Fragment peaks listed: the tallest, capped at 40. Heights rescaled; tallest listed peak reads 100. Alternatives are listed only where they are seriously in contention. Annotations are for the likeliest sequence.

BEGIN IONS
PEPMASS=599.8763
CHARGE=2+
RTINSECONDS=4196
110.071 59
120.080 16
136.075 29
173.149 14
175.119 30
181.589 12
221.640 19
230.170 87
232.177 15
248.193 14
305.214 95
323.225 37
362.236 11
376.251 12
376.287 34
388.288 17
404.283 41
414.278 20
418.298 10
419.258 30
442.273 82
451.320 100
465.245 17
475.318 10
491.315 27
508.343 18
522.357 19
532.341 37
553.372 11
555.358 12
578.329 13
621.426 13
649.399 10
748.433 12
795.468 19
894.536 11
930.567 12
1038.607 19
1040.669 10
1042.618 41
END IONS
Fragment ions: 451.320 y1 +K(+304.21), 508.343 y2 +G, 621.426 y3 +L, 578.329 b4, 748.433 b6 +LG, 491.315 y2-NH3, 110.071 immonium H, 305.214 tag ion
Rank 1: HRQRLGK(+304.21)
Assignment confidence: highly likely, 90%
Chemical formula: C45[13C]7H92N18[15N]2O12
Error: +0.1 ppm
Explained intensity: 31%
Backbone bonds with an ion: 3 of 6
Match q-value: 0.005
Source protein: Calmodulin-regulated spectrin-associated protein 3 (Camsap3, Q80VC9)
Location: 629-635

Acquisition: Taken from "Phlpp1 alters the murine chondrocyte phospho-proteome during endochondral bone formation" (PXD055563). Organism of origin: Mus musculus. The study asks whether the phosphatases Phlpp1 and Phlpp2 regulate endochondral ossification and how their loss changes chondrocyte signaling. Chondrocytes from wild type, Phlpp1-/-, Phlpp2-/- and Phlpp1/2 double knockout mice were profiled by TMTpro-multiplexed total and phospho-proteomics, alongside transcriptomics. Sample details: material: chondrocytes; extract: total protein (unenriched); fraction: 07. Peptides were produced with trypsin as the protease. Acquisition instrument: Orbitrap Fusion Lumos.